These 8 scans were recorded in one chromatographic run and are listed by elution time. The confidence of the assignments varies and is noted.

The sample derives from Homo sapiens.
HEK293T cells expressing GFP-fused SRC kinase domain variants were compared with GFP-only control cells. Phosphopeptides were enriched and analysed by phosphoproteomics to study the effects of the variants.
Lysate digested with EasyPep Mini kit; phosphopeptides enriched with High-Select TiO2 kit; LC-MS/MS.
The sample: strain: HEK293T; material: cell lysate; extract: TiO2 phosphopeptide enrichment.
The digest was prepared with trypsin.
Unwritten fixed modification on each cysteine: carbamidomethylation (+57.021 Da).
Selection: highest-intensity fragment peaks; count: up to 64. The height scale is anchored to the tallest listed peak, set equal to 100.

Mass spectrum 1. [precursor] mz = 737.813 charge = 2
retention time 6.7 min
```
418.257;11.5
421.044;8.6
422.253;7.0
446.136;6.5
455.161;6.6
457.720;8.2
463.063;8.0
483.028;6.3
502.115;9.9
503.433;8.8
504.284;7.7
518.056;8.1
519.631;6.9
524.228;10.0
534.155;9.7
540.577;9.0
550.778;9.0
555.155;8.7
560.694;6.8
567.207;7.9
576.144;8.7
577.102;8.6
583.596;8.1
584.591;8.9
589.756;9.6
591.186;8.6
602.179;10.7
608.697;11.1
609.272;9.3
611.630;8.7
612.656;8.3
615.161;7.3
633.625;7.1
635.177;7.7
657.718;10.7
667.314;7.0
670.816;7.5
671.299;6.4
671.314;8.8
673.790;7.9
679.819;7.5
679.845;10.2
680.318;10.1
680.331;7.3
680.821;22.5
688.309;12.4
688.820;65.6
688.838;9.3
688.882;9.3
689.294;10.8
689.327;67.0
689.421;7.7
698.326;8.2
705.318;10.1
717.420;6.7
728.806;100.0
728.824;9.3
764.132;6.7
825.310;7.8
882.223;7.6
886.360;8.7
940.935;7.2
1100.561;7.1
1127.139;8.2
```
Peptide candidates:
1. EES(ph)TSSGNVSNRK 15%
2. EESTS(ph)SGNVSNRK 15%
3. EESTSS(ph)GNVSNRK 15%
4. EEST(ph)SSGNVSNRK 10%
The fragments leave the site open.
Neutral mass: 1473.611 Da
Fragment annotation (best match):
```
418.257;11.5 [?]
421.044;8.6 [?]
422.253;7.0 [?]
446.136;6.5 [?]
455.161;6.6 [?]
457.720;8.2 [?]
463.063;8.0 [?]
483.028;6.3 [?]
502.115;9.9 [?]
503.433;8.8 [?]
504.284;7.7 [y4]
518.056;8.1 [?]
519.631;6.9 [?]
524.228;10.0 [?]
534.155;9.7 [?]
540.577;9.0 [?]
550.778;9.0 [?]
555.155;8.7 [?]
560.694;6.8 [?]
567.207;7.9 [?]
576.144;8.7 [?]
577.102;8.6 [?]
583.596;8.1 [?]
584.591;8.9 [?]
589.756;9.6 [?]
591.186;8.6 [?]
602.179;10.7 [?]
608.697;11.1 [?]
609.272;9.3 [?]
611.630;8.7 [?]
612.656;8.3 [?]
615.161;7.3 [?]
633.625;7.1 [?]
635.177;7.7 [?]
657.718;10.7 [?]
667.314;7.0 [?]
670.816;7.5 [?]
671.299;6.4 [?]
671.314;8.8 [?]
673.790;7.9 [?]
679.819;7.5 [?]
679.845;10.2 [?]
680.318;10.1 [?]
680.331;7.3 [?]
680.821;22.5 [?]
688.309;12.4 [?]
688.820;65.6 [p-H3PO4(2+)]
688.838;9.3 [?]
688.882;9.3 [?]
689.294;10.8 [?]
689.327;67.0 [?]
689.421;7.7 [?]
698.326;8.2 [?]
705.318;10.1 [?]
717.420;6.7 [?]
728.806;100.0 [p-H2O(2+)]
728.824;9.3 [?]
764.132;6.7 [?]
825.310;7.8 [?]
882.223;7.6 [?]
886.360;8.7 [?]
940.935;7.2 [?]
1100.561;7.1 [?]
1127.139;8.2 [?]
```

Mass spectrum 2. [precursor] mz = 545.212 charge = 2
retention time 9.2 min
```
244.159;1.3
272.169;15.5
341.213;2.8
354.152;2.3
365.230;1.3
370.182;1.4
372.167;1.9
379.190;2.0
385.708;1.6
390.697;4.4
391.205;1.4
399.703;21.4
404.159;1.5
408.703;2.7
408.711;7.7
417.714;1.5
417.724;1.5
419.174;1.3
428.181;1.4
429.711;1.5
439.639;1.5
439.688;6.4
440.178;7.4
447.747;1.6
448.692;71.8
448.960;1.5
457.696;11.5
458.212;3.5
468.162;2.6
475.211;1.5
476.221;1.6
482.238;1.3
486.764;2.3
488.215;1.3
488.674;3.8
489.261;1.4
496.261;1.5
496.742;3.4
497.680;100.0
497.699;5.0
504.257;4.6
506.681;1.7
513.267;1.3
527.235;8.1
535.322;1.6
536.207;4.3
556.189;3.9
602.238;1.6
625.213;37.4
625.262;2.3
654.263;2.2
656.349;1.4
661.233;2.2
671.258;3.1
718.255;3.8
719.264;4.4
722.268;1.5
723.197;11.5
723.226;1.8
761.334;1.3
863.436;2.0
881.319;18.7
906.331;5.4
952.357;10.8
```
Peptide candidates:
1. HAYGDQY(ph)R 90%
Neutral mass: 1088.409 Da
Fragment annotation:
```
244.159;1.3 [?]
272.169;15.5 [?]
341.213;2.8 [?]
354.152;2.3 [b3-H2O]
365.230;1.3 [?]
370.182;1.4 [?]
372.167;1.9 [b3]
379.190;2.0 [?]
385.708;1.6 [?]
390.697;4.4 [?]
391.205;1.4 [?]
399.703;21.4 [?]
404.159;1.5 [?]
408.703;2.7 [?]
408.711;7.7 [?]
417.714;1.5 [?]
417.724;1.5 [?]
419.174;1.3 [?]
428.181;1.4 [?]
429.711;1.5 [?]
439.639;1.5 [?]
439.688;6.4 [?]
440.178;7.4 [?]
447.747;1.6 [?]
448.692;71.8 [?]
448.960;1.5 [?]
457.696;11.5 [?]
458.212;3.5 [?]
468.162;2.6 [?]
475.211;1.5 [?]
476.221;1.6 [?]
482.238;1.3 [?]
486.764;2.3 [?]
488.215;1.3 [?]
488.674;3.8 [?]
489.261;1.4 [?]
496.261;1.5 [?]
496.742;3.4 [?]
497.680;100.0 [?]
497.699;5.0 [?]
504.257;4.6 [?]
506.681;1.7 [?]
513.267;1.3 [?]
527.235;8.1 [?]
535.322;1.6 [?]
536.207;4.3 [p-H2O(2+)]
556.189;3.9 [?]
602.238;1.6 [?]
625.213;37.4 [?]
625.262;2.3 [?]
654.263;2.2 [b6-H2O]
656.349;1.4 [?]
661.233;2.2 [y4]
671.258;3.1 [?]
718.255;3.8 [y5]
719.264;4.4 [?]
722.268;1.5 [?]
723.197;11.5 [?]
723.226;1.8 [?]
761.334;1.3 [?]
863.436;2.0 [?]
881.319;18.7 [y6]
906.331;5.4 [?]
952.357;10.8 [y7]
```

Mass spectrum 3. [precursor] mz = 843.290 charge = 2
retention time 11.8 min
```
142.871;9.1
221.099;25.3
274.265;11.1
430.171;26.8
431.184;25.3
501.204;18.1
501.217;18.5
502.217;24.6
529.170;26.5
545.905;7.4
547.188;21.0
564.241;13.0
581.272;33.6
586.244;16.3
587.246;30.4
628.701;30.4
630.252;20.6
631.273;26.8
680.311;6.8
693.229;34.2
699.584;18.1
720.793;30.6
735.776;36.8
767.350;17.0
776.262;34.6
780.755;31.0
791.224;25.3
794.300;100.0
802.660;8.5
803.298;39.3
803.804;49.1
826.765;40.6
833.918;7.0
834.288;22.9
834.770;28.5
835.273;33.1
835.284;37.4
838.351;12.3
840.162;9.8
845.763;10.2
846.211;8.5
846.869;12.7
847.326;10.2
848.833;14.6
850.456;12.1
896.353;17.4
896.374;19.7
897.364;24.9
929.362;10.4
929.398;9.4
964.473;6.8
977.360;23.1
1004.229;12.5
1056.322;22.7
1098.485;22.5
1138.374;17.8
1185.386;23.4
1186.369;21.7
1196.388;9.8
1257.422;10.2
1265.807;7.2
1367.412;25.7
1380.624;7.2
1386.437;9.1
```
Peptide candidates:
1. HYEAEHEY(ph)Y(ph)ER 99%
Neutral mass: 1684.565 Da
Fragment annotation:
```
142.871;9.1 [?]
221.099;25.3 [?]
274.265;11.1 [?]
430.171;26.8 [b3]
431.184;25.3 [?]
501.204;18.1 [b4]
501.217;18.5 [?]
502.217;24.6 [?]
529.170;26.5 [?]
545.905;7.4 [?]
547.188;21.0 [y3]
564.241;13.0 [?]
581.272;33.6 [?]
586.244;16.3 [?]
587.246;30.4 [?]
628.701;30.4 [y8(2+)]
630.252;20.6 [b5]
631.273;26.8 [?]
680.311;6.8 [?]
693.229;34.2 [y9(2+)]
699.584;18.1 [?]
720.793;30.6 [?]
735.776;36.8 [?]
767.350;17.0 [?]
776.262;34.6 [?]
780.755;31.0 [?]
791.224;25.3 [?]
794.300;100.0 [p-H3PO4(2+)]
802.660;8.5 [?]
803.298;39.3 [?]
803.804;49.1 [?]
826.765;40.6 [?]
833.918;7.0 [?]
834.288;22.9 [p-H2O(2+)]
834.770;28.5 [p-NH3(2+)]
835.273;33.1 [p-NH3(2+) 13C]
835.284;37.4 [?]
838.351;12.3 [?]
840.162;9.8 [?]
845.763;10.2 [?]
846.211;8.5 [?]
846.869;12.7 [?]
847.326;10.2 [?]
848.833;14.6 [?]
850.456;12.1 [?]
896.353;17.4 [b7]
896.374;19.7 [?]
897.364;24.9 [?]
929.362;10.4 [?]
929.398;9.4 [?]
964.473;6.8 [?]
977.360;23.1 [?]
1004.229;12.5 [?]
1056.322;22.7 [y6]
1098.485;22.5 [?]
1138.374;17.8 [?]
1185.386;23.4 [y7]
1186.369;21.7 [?]
1196.388;9.8 [?]
1257.422;10.2 [?]
1265.807;7.2 [?]
1367.412;25.7 [y9-H2O]
1380.624;7.2 [?]
1386.437;9.1 [?]
```

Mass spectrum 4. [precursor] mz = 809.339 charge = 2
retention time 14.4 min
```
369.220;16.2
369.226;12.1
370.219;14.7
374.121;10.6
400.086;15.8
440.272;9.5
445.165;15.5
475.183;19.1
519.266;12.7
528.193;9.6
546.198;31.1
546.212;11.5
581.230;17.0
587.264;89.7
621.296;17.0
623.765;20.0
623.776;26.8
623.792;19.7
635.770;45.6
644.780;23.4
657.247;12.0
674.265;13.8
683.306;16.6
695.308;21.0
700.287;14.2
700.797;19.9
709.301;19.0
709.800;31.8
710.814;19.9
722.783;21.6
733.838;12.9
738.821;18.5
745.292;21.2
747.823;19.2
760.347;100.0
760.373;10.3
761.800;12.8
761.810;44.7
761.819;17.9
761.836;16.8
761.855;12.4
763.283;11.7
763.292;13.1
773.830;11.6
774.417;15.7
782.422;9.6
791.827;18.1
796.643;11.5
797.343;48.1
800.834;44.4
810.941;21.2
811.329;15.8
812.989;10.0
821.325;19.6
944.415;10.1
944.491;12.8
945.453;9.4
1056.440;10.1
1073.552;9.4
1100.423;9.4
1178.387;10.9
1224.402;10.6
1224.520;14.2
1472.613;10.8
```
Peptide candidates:
1. AEEDTQFNY(ph)HRK 99%
Neutral mass: 1616.663 Da
Fragment annotation:
```
369.220;16.2 [?]
369.226;12.1 [?]
370.219;14.7 [?]
374.121;10.6 [internal EED]
400.086;15.8 [?]
440.272;9.5 [y3]
445.165;15.5 [b4]
475.183;19.1 [?]
519.266;12.7 [?]
528.193;9.6 [b5-H2O]
546.198;31.1 [b5]
546.212;11.5 [?]
581.230;17.0 [?]
587.264;89.7 [y8(2+)]
621.296;17.0 [?]
623.765;20.0 [?]
623.776;26.8 [?]
623.792;19.7 [?]
635.770;45.6 [y9-H2O(2+)]
644.780;23.4 [y9(2+)]
657.247;12.0 [b6-NH3]
674.265;13.8 [b6]
683.306;16.6 [y4]
695.308;21.0 [?]
700.287;14.2 [y10-H2O(2+)]
700.797;19.9 [y10-NH3(2+)]
709.301;19.0 [y10(2+)]
709.800;31.8 [y10(2+) 13C]
710.814;19.9 [?]
722.783;21.6 [?]
733.838;12.9 [?]
738.821;18.5 [?]
745.292;21.2 [?]
747.823;19.2 [?]
760.347;100.0 [p-H3PO4(2+)]
760.373;10.3 [?]
761.800;12.8 [?]
761.810;44.7 [?]
761.819;17.9 [?]
761.836;16.8 [?]
761.855;12.4 [?]
763.283;11.7 [?]
763.292;13.1 [?]
773.830;11.6 [y11(2+)]
774.417;15.7 [?]
782.422;9.6 [?]
791.827;18.1 [?]
796.643;11.5 [?]
797.343;48.1 [y5]
800.834;44.4 [p-NH3(2+)]
810.941;21.2 [?]
811.329;15.8 [?]
812.989;10.0 [?]
821.325;19.6 [b7]
944.415;10.1 [y6]
944.491;12.8 [?]
945.453;9.4 [?]
1056.440;10.1 [?]
1073.552;9.4 [?]
1100.423;9.4 [?]
1178.387;10.9 [b9]
1224.402;10.6 [?]
1224.520;14.2 [?]
1472.613;10.8 [?]
```

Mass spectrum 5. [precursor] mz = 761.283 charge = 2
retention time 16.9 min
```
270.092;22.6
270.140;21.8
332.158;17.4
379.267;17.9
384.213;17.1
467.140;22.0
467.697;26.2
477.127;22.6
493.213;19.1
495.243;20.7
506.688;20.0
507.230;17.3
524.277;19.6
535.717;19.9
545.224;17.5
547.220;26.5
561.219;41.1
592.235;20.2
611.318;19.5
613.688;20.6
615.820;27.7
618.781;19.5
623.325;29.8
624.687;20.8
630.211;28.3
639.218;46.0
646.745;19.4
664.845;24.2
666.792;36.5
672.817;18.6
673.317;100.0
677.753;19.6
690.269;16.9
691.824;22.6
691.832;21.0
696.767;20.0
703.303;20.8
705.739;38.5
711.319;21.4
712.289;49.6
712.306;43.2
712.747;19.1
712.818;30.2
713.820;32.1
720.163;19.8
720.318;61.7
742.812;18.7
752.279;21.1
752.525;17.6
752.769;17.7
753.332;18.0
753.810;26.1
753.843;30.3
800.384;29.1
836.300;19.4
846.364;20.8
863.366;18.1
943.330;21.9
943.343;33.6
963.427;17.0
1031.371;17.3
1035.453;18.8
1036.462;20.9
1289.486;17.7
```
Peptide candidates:
1. IMSCS(ph)PDTQCSR 65%
2. IMSCSPDTQCS(ph)R 15%
3. IMS(ph)CSPDTQCSR 5%
The fragments leave the site open.
Neutral mass: 1520.551 Da
Fragment annotation (best match):
```
270.092;22.6 [?]
270.140;21.8 [?]
332.158;17.4 [b3]
379.267;17.9 [?]
384.213;17.1 [?]
467.140;22.0 [?]
467.697;26.2 [?]
477.127;22.6 [?]
493.213;19.1 [?]
495.243;20.7 [?]
506.688;20.0 [y8-H2O(2+)]
507.230;17.3 [?]
524.277;19.6 [?]
535.717;19.9 [?]
545.224;17.5 [?]
547.220;26.5 [?]
561.219;41.1 [b5-H3PO4]
592.235;20.2 [?]
611.318;19.5 [?]
613.688;20.6 [?]
615.820;27.7 [?]
618.781;19.5 [?]
623.325;29.8 [?]
624.687;20.8 [?]
630.211;28.3 [y10-H2O(2+)]
639.218;46.0 [y10(2+)]
646.745;19.4 [?]
664.845;24.2 [?]
666.792;36.5 [?]
672.817;18.6 [?]
673.317;100.0 [?]
677.753;19.6 [?]
690.269;16.9 [?]
691.824;22.6 [?]
691.832;21.0 [?]
696.767;20.0 [?]
703.303;20.8 [?]
705.739;38.5 [?]
711.319;21.4 [?]
712.289;49.6 [p-H3PO4(2+)]
712.306;43.2 [?]
712.747;19.1 [?]
712.818;30.2 [?]
713.820;32.1 [?]
720.163;19.8 [?]
720.318;61.7 [?]
742.812;18.7 [?]
752.279;21.1 [p-H2O(2+)]
752.525;17.6 [?]
752.769;17.7 [p-NH3(2+)]
753.332;18.0 [?]
753.810;26.1 [?]
753.843;30.3 [?]
800.384;29.1 [?]
836.300;19.4 [?]
846.364;20.8 [?]
863.366;18.1 [y7]
943.330;21.9 [?]
943.343;33.6 [?]
963.427;17.0 [?]
1031.371;17.3 [?]
1035.453;18.8 [?]
1036.462;20.9 [?]
1289.486;17.7 [?]
```

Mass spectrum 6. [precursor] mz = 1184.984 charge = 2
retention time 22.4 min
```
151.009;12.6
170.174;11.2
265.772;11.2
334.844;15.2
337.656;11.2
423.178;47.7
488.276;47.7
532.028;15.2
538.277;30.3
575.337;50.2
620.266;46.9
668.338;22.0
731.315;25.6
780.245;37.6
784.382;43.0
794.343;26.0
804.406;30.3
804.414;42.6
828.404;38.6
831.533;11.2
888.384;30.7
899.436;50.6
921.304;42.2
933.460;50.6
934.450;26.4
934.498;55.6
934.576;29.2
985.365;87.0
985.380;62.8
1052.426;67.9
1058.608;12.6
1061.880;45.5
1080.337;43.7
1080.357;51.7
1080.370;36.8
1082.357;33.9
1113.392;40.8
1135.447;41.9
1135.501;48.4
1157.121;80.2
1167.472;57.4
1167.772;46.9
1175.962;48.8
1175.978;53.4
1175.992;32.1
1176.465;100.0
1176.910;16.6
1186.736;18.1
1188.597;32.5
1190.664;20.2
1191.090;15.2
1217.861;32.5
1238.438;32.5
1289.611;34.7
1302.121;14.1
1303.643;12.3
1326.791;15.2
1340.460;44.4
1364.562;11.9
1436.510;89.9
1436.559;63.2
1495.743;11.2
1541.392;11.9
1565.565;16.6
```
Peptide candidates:
1. LSSLSSQTEPTSAGDQY(ph)DCSR 90%
Neutral mass: 2367.953 Da
Fragment annotation:
```
151.009;12.6 [?]
170.174;11.2 [?]
265.772;11.2 [?]
334.844;15.2 [?]
337.656;11.2 [?]
423.178;47.7 [?]
488.276;47.7 [b5]
532.028;15.2 [?]
538.277;30.3 [?]
575.337;50.2 [?]
620.266;46.9 [?]
668.338;22.0 [?]
731.315;25.6 [?]
780.245;37.6 [y5]
784.382;43.0 [?]
794.343;26.0 [?]
804.406;30.3 [b8]
804.414;42.6 [?]
828.404;38.6 [?]
831.533;11.2 [?]
888.384;30.7 [?]
899.436;50.6 [?]
921.304;42.2 [?]
933.460;50.6 [b9]
934.450;26.4 [?]
934.498;55.6 [?]
934.576;29.2 [?]
985.365;87.0 [?]
985.380;62.8 [?]
1052.426;67.9 [?]
1058.608;12.6 [?]
1061.880;45.5 [?]
1080.337;43.7 [y8]
1080.357;51.7 [?]
1080.370;36.8 [?]
1082.357;33.9 [?]
1113.392;40.8 [?]
1135.447;41.9 [?]
1135.501;48.4 [?]
1157.121;80.2 [?]
1167.472;57.4 [?]
1167.772;46.9 [?]
1175.962;48.8 [?]
1175.978;53.4 [p-H2O(2+)]
1175.992;32.1 [?]
1176.465;100.0 [p-NH3(2+)]
1176.910;16.6 [?]
1186.736;18.1 [?]
1188.597;32.5 [?]
1190.664;20.2 [?]
1191.090;15.2 [?]
1217.861;32.5 [?]
1238.438;32.5 [y10]
1289.611;34.7 [b13]
1302.121;14.1 [?]
1303.643;12.3 [?]
1326.791;15.2 [?]
1340.460;44.4 [?]
1364.562;11.9 [?]
1436.510;89.9 [y12]
1436.559;63.2 [?]
1495.743;11.2 [?]
1541.392;11.9 [?]
1565.565;16.6 [y13]
```

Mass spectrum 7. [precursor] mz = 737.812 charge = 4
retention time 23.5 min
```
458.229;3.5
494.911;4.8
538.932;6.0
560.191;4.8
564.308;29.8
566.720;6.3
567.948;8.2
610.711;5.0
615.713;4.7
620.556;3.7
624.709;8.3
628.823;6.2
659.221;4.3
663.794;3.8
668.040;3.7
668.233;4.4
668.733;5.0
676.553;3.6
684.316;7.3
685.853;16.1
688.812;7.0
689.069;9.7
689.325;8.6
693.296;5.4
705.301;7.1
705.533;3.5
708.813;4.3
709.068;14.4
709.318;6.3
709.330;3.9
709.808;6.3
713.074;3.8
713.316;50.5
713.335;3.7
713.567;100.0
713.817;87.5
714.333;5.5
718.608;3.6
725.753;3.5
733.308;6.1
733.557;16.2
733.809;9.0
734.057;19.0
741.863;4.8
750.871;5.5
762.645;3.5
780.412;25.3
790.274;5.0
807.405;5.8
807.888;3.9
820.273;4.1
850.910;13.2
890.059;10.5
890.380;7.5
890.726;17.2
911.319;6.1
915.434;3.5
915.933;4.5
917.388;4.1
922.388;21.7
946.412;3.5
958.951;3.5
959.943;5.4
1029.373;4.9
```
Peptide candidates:
1. LS(ph)PERSS(ph)DSESNENEPHLPHGVSQR 40%
2. LS(ph)PERS(ph)SDSESNENEPHLPHGVSQR 30%
3. LS(ph)PERSSDS(ph)ESNENEPHLPHGVSQR 10%
The fragments leave the site open.
Neutral mass: 2947.219 Da
Fragment annotation (best match):
```
458.229;3.5 [?]
494.911;4.8 [?]
538.932;6.0 [?]
560.191;4.8 [b9(2+)]
564.308;29.8 [y10(2+)]
566.720;6.3 [?]
567.948;8.2 [?]
610.711;5.0 [?]
615.713;4.7 [b10-H2O(2+)]
620.556;3.7 [?]
624.709;8.3 [b10(2+)]
628.823;6.2 [y11(2+)]
659.221;4.3 [b11-H2O(2+)]
663.794;3.8 [?]
668.040;3.7 [?]
668.233;4.4 [b11(2+)]
668.733;5.0 [b11(2+) 13C]
676.553;3.6 [?]
684.316;7.3 [?]
685.853;16.1 [y12(2+)]
688.812;7.0 [?]
689.069;9.7 [?]
689.325;8.6 [?]
693.296;5.4 [?]
705.301;7.1 [?]
705.533;3.5 [?]
708.813;4.3 [?]
709.068;14.4 [?]
709.318;6.3 [?]
709.330;3.9 [?]
709.808;6.3 [?]
713.074;3.8 [?]
713.316;50.5 [p-H3PO4(4+)]
713.335;3.7 [?]
713.567;100.0 [p-H3PO4(4+) 13C]
713.817;87.5 [p-H3PO4(4+) 13C2]
714.333;5.5 [?]
718.608;3.6 [?]
725.753;3.5 [?]
733.308;6.1 [p-H2O(4+)]
733.557;16.2 [p-NH3(4+)]
733.809;9.0 [p-NH3(4+) 13C]
734.057;19.0 [p-NH3(4+) 13C2]
741.863;4.8 [y13-NH3(2+)]
750.871;5.5 [?]
762.645;3.5 [y20(3+)]
780.412;25.3 [y7]
790.274;5.0 [?]
807.405;5.8 [y14(2+)]
807.888;3.9 [?]
820.273;4.1 [?]
850.910;13.2 [y15(2+)]
890.059;10.5 [y23(3+)]
890.380;7.5 [?]
890.726;17.2 [?]
911.319;6.1 [b15(2+)]
915.434;3.5 [y16(2+)]
915.933;4.5 [y16(2+) 13C]
917.388;4.1 [?]
922.388;21.7 [?]
946.412;3.5 [?]
958.951;3.5 [y17(2+)]
959.943;5.4 [?]
1029.373;4.9 [?]
```

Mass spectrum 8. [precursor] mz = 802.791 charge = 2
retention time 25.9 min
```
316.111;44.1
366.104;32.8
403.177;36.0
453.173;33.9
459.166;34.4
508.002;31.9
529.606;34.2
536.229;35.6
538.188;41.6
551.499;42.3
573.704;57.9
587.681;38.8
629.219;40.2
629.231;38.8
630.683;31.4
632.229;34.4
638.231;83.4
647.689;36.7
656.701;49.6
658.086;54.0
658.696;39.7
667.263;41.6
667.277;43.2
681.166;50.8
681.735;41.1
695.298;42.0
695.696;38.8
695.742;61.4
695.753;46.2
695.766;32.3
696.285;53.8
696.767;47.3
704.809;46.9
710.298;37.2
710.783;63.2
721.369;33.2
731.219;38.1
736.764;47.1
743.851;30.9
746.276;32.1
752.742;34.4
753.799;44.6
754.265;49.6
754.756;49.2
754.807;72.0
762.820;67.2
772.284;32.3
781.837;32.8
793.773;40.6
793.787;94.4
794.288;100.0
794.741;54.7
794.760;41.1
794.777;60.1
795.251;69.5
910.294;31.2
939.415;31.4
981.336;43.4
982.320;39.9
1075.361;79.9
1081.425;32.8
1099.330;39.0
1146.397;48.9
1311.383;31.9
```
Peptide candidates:
1. DVDEAHY(ph)AY(ph)SFK 90%
2. DVDEAHY(ph)AYS(ph)FK 10%
The fragments leave the site open.
Neutral mass: 1603.567 Da
Fragment annotation (best match):
```
316.111;44.1 [internal DEA]
366.104;32.8 [?]
403.177;36.0 [?]
453.173;33.9 [internal DEAH]
459.166;34.4 [b4]
508.002;31.9 [?]
529.606;34.2 [?]
536.229;35.6 [?]
538.188;41.6 [y7(2+)]
551.499;42.3 [?]
573.704;57.9 [y8(2+)]
587.681;38.8 [?]
629.219;40.2 [y9-H2O(2+)]
629.231;38.8 [?]
630.683;31.4 [?]
632.229;34.4 [?]
638.231;83.4 [y9(2+)]
647.689;36.7 [?]
656.701;49.6 [?]
658.086;54.0 [?]
658.696;39.7 [?]
667.263;41.6 [b6]
667.277;43.2 [?]
681.166;50.8 [?]
681.735;41.1 [?]
695.298;42.0 [?]
695.696;38.8 [?]
695.742;61.4 [y10(2+)]
695.753;46.2 [?]
695.766;32.3 [?]
696.285;53.8 [?]
696.767;47.3 [?]
704.809;46.9 [?]
710.298;37.2 [?]
710.783;63.2 [?]
721.369;33.2 [?]
731.219;38.1 [?]
736.764;47.1 [y11-NH3(2+)]
743.851;30.9 [?]
746.276;32.1 [?]
752.742;34.4 [?]
753.799;44.6 [p-H3PO4(2+)]
754.265;49.6 [?]
754.756;49.2 [?]
754.807;72.0 [?]
762.820;67.2 [?]
772.284;32.3 [?]
781.837;32.8 [?]
793.773;40.6 [?]
793.787;94.4 [p-H2O(2+)]
794.288;100.0 [p-NH3(2+)]
794.741;54.7 [?]
794.760;41.1 [?]
794.777;60.1 [?]
795.251;69.5 [?]
910.294;31.2 [b7]
939.415;31.4 [?]
981.336;43.4 [b8]
982.320;39.9 [?]
1075.361;79.9 [y7]
1081.425;32.8 [?]
1099.330;39.0 [?]
1146.397;48.9 [y8]
1311.383;31.9 [b10]
```